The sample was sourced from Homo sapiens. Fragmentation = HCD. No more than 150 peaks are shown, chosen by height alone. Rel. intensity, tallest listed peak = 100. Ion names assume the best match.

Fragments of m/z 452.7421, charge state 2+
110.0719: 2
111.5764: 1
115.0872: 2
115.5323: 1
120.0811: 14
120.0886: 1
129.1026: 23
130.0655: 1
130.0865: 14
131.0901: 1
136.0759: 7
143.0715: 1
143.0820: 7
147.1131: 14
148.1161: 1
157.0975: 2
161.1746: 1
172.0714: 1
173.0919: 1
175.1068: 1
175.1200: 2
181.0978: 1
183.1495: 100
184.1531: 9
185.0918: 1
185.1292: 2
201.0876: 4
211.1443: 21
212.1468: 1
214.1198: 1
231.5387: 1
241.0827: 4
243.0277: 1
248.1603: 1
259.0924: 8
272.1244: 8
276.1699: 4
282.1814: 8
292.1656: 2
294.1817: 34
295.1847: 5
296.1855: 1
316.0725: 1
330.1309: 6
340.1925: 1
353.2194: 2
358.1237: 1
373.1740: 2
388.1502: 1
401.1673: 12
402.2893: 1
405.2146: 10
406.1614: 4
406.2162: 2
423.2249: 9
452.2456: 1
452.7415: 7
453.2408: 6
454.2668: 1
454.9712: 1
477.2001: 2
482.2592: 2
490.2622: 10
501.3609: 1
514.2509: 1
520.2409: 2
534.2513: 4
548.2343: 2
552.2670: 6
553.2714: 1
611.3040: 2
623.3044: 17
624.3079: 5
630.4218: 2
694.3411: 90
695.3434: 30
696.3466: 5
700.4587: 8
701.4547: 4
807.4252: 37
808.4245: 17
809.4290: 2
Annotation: 147.11 (y1), 294.18 (y2), 423.22 (y3), 552.27 (y4), 623.30 (y5), 694.34 (y6), 807.43 (y7), 211.14 (b2), 282.18 (b3), 353.22 (b4), 482.26 (b5), 611.30 (b6), 129.10 (y1-18), 130.09 (y1-17), 276.17 (y2-18), 405.21 (y3-18), 534.25 (y4-18), 183.15 (a2), 454.27 (a5), 452.74 (parent^2), 115.09 (int AA-28), 143.08 (int AA), 173.09 (int AE-28), 185.13 (int IA), 201.09 (int AE), 241.08 (int EE-18), 259.09 (int EE), 272.12 (int AAE), 330.13 (int AEE), 388.15 (int EEF-18), 401.17 (int AAEE), 406.16 (int EEF), 477.20 (int AEEF), 120.08 (imm. F), 131.09 (y1-17 iso1), 148.12 (y1 iso1), 184.15 (a2 iso1), 212.15 (b2 iso1), 295.18 (y2 iso1), 296.19 (y2 iso2), 406.22 (y3-18 iso1), 453.24 (parent^2 iso1), 553.27 (y4 iso1), 624.31 (y5 iso1), 695.34 (y6 iso1), 696.35 (y6 iso2), 808.42 (y7 iso1), 809.43 (y7 iso2)
Sequences that fit:
1. PIAAEEFK (confident)
Mods: none; Monoisotopic mass: 903.4702 Da; Error: -0.6 ppm; Cleavages seen: 7 of 7; Measured neutral mass: 903.470 Da; Residues whose order the peaks leave open: none